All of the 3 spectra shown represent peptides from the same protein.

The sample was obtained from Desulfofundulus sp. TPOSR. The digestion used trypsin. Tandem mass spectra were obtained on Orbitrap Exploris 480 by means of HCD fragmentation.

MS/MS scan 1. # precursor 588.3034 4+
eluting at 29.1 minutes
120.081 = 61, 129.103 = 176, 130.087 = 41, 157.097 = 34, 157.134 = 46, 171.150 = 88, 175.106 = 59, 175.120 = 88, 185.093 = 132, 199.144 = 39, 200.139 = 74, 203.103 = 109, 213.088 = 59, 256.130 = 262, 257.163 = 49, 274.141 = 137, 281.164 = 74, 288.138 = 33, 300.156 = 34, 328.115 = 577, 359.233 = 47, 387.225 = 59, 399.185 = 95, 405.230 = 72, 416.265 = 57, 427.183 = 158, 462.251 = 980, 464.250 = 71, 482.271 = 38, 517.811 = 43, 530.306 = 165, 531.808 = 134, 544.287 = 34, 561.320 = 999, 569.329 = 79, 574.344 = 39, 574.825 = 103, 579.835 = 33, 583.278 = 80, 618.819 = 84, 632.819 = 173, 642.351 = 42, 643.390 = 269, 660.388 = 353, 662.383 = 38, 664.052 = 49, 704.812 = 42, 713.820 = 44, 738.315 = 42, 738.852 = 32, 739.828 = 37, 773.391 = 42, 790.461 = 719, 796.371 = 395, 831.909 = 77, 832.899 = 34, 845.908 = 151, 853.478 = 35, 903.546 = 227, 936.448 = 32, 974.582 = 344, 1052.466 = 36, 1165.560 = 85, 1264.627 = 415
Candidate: AKEYMDKGELVPDDVVVGMVR
Probability correct: 99%
Annotated peaks: 561.320 = y5 | 462.251 = y4 | 328.115 = int. PDD | 1264.627 = b11 | 796.371 = b14^2 | 660.388 = y6 | 129.103 = int. VG-CO | 632.819 = b11^2 | 427.183 = int. VPDD | 845.908 = b15^2 | 185.093 = int. PD-CO | 171.150 = int. VV-CO | 175.120 = y1 | 1165.560 = b10 | 583.278 = b10^2 | 200.139 = b2 | 281.164 = y5^2 | 405.230 = y3 | 213.088 = int. PD | 257.163 = y2-NH3 | 738.315 = b6 | 199.144 = int. VV | 1052.466 = b9 | 300.156 = int. GEL | 157.097 = int. VG | 544.287 = y5-NH3 | 288.138 = int. VGM | 738.852 = b13^2
Probably mixed in: TTAIFINQLR, 2+, precursor 588.84. Ions: 203.103 = b2 | 274.141 = b3 | 387.225 = b4 | 416.265 = y3 | 530.306 = y4 | 643.390 = y5 | 790.461 = y6 | 903.546 = y7 | 974.582 = y8

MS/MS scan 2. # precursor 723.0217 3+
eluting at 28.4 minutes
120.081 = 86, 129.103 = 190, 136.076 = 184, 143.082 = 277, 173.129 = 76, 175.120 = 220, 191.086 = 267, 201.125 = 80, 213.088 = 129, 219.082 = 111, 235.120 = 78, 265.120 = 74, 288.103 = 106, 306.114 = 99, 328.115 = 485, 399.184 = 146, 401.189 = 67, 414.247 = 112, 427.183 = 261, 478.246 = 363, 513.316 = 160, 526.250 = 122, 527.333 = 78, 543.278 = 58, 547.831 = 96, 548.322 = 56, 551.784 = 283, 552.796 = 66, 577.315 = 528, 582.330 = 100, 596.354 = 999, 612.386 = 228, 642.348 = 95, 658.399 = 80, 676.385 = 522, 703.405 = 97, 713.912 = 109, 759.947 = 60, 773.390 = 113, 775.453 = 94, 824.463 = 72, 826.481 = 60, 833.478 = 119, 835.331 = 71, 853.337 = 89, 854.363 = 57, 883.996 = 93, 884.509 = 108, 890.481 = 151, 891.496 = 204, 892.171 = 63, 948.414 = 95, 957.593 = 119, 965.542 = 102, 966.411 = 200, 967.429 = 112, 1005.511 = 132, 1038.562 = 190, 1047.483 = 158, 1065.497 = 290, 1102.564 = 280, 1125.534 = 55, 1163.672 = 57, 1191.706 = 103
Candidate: EYMDKGELVPDDVVVGM[+15.9949]VR
Probability correct: 99%
Annotated peaks: 577.315 = y5 | 676.385 = y6 | 328.115 = int. PDD | 478.246 = y4 | 1065.497 = b9 | 551.784 = y10^2 | 1102.564 = y10 | 427.183 = int. VPDD | 612.386 = y6-CH4SO | 175.120 = y1 | 1038.562 = y10-CH4SO | 136.076 = immonium Y | 513.316 = y5-CH4SO | 1047.483 = b9-H2O | 890.481 = y8 | 1005.511 = y9 | 526.250 = int. PDDVV | 414.247 = y4-CH4SO | 948.414 = b8-H2O | 775.453 = y7 | 853.337 = b7 | 265.120 = a2 | 835.331 = b7-H2O | 826.481 = y8-CH4SO

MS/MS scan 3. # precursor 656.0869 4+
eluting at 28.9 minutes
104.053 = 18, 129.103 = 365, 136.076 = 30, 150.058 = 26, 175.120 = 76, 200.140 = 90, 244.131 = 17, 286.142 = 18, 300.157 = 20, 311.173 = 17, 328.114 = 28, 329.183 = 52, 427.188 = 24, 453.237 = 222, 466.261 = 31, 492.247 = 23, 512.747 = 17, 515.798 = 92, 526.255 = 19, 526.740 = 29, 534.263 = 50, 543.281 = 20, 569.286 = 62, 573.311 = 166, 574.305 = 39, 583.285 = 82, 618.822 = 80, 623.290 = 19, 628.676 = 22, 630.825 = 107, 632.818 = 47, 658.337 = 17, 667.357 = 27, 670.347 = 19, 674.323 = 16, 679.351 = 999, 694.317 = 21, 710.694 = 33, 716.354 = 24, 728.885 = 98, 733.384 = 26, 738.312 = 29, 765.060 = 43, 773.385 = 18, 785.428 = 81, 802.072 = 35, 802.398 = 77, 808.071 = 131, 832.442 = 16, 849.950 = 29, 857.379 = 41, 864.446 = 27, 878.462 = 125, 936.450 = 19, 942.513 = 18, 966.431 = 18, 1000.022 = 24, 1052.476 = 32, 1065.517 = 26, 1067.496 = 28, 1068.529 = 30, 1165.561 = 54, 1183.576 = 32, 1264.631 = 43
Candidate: AKEYMDKGELVPDDVVVGMVRDR
Probability correct: 99%
Annotated peaks: 679.351 = y12^2 | 453.237 = y12^3 | 573.311 = y10^2 | 808.071 = y21^3 | 878.462 = y16^2 | 630.825 = y11^2 | 728.885 = y13^2 | 515.798 = y9^2 | 200.140 = b2 | 583.285 = b10^2 | 785.428 = y14^2 | 175.120 = y1 | 1165.561 = b10 | 329.183 = b3 | 632.818 = b11^2 | 1264.631 = b11 | 710.694 = y19^3 | 1052.476 = b9 | 466.261 = y8^2 | 136.076 = immonium Y | 738.312 = b6 | 849.950 = y15^2 | 526.740 = b9^2 | 328.114 = int. PDD | 733.384 = y6 | 716.354 = y6-NH3 | 1000.022 = y18^2 | 492.247 = b4 | 628.676 = y17^3 | 300.157 = int. GEL | 670.347 = y12-H2O^2 | 526.255 = int. PDDVV | 623.290 = b5 | 942.513 = y17^2 | 104.053 = immonium M | 244.131 = int. DK | 832.442 = y7

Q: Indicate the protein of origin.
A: Adenylate kinase (adk, A0A1M6DJV5, Desulfofundulus thermosubterraneus).

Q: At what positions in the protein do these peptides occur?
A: AKEYMDKGELVPDDVVVGMVR (49-69), AKEYMDKGELVPDDVVVGMVRDR (49-71), EYMDKGELVPDDVVVGMVR (51-69).

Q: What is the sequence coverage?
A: 11%, that is 23 of 213 residues.